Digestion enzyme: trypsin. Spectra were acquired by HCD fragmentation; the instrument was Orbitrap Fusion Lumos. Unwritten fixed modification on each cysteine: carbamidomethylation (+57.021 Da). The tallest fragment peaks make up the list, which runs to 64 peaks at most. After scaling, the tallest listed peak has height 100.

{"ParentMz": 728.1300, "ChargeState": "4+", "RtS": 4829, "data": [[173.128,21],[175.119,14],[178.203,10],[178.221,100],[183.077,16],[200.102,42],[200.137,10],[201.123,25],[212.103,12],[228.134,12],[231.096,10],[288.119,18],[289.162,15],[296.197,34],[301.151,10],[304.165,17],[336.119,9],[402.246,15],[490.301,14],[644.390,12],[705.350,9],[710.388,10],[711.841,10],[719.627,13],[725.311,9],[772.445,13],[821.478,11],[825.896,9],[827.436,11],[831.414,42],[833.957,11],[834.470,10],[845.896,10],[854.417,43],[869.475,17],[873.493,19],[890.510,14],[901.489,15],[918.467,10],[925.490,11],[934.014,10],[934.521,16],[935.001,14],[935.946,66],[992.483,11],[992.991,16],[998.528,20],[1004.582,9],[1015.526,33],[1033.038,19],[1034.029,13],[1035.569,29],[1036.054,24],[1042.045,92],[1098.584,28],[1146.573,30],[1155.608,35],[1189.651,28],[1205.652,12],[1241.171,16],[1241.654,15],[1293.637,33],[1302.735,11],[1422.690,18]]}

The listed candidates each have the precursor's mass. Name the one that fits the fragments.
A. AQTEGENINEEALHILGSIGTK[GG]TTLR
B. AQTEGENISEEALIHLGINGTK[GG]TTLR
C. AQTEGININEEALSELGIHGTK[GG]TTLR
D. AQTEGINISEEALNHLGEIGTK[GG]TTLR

Select D (AQTEGINISEEALNHLGEIGTK[GG]TTLR). b and y ions with a match: 6 for A, 6 for B, 9 for C and 15 for D.

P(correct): 0.99
Peak assignments: y1 at 175.12, y4 at 490.30, y7 at 890.51, y10 at 1189.65, y11 at 1302.74, y14^2 at 833.96, y15^2 at 869.48, y16^2 at 934.01, y17^2 at 998.53, y18^2 at 1042.05, y19^2 at 1098.58, y20^2 at 1155.61, b2 at 200.10, b3 at 301.15, b8 at 827.44, y7-NH3 at 873.49, y16-NH3^2 at 925.49, y18-H2O^2 at 1033.04, b2-NH3 at 183.08, int TEG at 288.12, y16^2+i at 934.52